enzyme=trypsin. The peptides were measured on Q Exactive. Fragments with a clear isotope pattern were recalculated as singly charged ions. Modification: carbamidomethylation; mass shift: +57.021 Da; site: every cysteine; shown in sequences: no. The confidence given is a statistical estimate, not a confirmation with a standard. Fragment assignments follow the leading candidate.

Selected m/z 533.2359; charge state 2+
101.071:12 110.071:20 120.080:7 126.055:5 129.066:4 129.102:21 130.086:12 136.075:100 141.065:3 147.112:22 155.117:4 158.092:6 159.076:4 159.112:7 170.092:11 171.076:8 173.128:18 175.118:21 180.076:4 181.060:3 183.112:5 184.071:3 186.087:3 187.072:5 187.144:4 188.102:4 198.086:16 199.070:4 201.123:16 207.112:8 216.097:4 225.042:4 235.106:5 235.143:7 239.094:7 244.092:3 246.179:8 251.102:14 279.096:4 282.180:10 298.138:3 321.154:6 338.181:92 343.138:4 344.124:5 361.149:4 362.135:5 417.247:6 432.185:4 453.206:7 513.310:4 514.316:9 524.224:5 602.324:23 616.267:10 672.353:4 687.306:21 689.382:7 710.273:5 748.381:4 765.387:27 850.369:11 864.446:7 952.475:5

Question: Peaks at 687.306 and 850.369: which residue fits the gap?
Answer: The step is 163.063; tyrosine (Y) has residue mass 163.063 and matches it.

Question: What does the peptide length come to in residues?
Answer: 8 residues in total.

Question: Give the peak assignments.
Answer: y1 = 175.12 | y2 = 338.18 | y3 = 453.21 | y4 = 616.27 | y5 = 687.31 | y6 = 850.37 | b2 = 216.10 | y1-NH3 = 158.09 | y2-NH3 = 321.15 | b2-H2O = 198.09 | b2-NH3 = 199.07 | b3-H2O = 361.15 | b3-NH3 = 362.14 | b4-H2O = 432.19 | b6-H2O = 710.27 | a1 = 101.07 | a2 = 188.10 | prec-H2O²⁺ = 524.22 | internal YA-CO = 207.11 | internal YA = 235.11 | internal SY = 251.10 | internal YD = 279.10 | Imm-Y = 136.08

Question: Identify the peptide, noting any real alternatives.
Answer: QSYAYDYR [99%]

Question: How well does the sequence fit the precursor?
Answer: Theoretical m/z = 533.2354, thus error = +0.9 ppm.